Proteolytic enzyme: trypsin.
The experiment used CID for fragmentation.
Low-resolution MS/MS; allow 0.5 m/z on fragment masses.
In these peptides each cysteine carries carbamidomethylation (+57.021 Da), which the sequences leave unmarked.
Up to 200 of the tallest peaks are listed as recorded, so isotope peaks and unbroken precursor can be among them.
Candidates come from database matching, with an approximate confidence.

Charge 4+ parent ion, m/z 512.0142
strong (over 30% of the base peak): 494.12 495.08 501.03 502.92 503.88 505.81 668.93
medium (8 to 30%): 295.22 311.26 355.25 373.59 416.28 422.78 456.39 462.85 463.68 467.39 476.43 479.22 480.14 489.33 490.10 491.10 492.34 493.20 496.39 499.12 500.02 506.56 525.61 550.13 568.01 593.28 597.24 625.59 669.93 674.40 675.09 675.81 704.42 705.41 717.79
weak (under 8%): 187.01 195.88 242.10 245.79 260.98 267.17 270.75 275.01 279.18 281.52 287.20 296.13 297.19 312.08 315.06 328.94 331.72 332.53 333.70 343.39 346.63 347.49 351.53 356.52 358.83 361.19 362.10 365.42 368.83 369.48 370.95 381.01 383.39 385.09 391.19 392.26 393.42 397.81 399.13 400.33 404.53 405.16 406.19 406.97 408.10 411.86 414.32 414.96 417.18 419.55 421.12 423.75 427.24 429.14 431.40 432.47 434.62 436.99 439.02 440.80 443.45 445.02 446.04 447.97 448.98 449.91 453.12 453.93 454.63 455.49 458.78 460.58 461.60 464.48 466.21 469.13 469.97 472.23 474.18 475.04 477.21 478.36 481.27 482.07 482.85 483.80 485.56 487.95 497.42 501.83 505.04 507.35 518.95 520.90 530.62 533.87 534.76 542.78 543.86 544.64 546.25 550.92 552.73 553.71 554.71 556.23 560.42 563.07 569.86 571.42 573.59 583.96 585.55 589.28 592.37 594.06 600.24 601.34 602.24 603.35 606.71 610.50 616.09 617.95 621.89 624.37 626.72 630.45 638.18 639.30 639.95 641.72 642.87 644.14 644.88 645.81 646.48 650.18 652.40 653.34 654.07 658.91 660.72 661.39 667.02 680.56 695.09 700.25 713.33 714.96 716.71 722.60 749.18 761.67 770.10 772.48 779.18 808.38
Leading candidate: KIHQMASDSSVDQETIKK (high, 99%)
Modified residues: none; Molecular formula: C85H145N25O31S; Mass error: +0.9 ppm; Explained intensity: 9%; Bond coverage: 7 of 17; Measured neutral mass: 2044.028 Da
Matched peaks: 489.33 y4, 568.01 y10(2+), 625.59 y11(2+), 668.93 y12(2+), 704.42 y13(2+), 355.25 b6(2+), 456.39 b8(2+), 500.02 b9(2+), 593.28 b11(2+)